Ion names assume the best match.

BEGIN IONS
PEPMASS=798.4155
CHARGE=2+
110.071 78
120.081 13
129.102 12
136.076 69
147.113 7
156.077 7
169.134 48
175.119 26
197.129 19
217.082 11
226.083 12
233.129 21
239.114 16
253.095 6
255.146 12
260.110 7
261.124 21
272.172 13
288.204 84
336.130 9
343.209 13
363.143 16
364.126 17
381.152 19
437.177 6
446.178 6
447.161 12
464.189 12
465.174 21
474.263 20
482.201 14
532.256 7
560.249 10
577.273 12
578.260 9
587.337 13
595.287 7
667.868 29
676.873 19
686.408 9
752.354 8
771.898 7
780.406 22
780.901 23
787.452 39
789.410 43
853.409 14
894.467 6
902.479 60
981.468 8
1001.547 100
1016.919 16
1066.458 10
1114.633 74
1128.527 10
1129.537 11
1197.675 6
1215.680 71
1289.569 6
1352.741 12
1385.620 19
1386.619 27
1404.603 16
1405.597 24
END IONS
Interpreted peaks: 175.12 is y1+, 272.17 is y2+, 343.21 is y3+, 587.34 is y5+, 686.41 is y6+, 787.45 is y7+, 902.48 is y8+, 1001.55 is y9+, 1114.63 is y10+, 1215.68 is y11+, 1352.74 is y12+, 676.87 is y12++, 381.15 is b3+, 482.20 is b4+, 595.29 is b5+, 255.15 is y2-NH3+, 1197.68 is y11-H2O+, 667.87 is y12-H2O++, 226.08 is b2-H2O+, 363.14 is b3-H2O+, 364.13 is b3-NH3+, 464.19 is b4-H2O+, 465.17 is b4-NH3+, 577.27 is b5-H2O+, 578.26 is b5-NH3+, 789.41 is p-H2O++, 217.08 is int(DT), 239.11 is int(HT), 253.10 is int(DH), 110.07 is immonium H
Ranking:
#1 QDHTIVDTVLMAPR (confidence 99%)
Molecular formula: C68H114N20O22S | Matched intensity: 57% | Protein match: Integrin beta-4 (ITGB4, P16144) | Organism: Homo sapiens | Residues the ladder does not order: Q1-D2, L10-M11

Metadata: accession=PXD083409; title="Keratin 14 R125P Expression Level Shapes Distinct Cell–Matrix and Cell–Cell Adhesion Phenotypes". Origin (species): Homo sapiens. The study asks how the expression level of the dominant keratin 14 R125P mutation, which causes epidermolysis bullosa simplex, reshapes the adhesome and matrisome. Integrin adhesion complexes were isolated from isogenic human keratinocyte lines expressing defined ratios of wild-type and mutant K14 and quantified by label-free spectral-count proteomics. Sample details: material: integrin adhesion complexes from keratinocytes; time: 72 h culture; extract: DTBP-crosslinked integrin adhesion complex isolation, in-gel trypsin digestion. The protease used was trypsin. The instrument used was Q Exactive HF.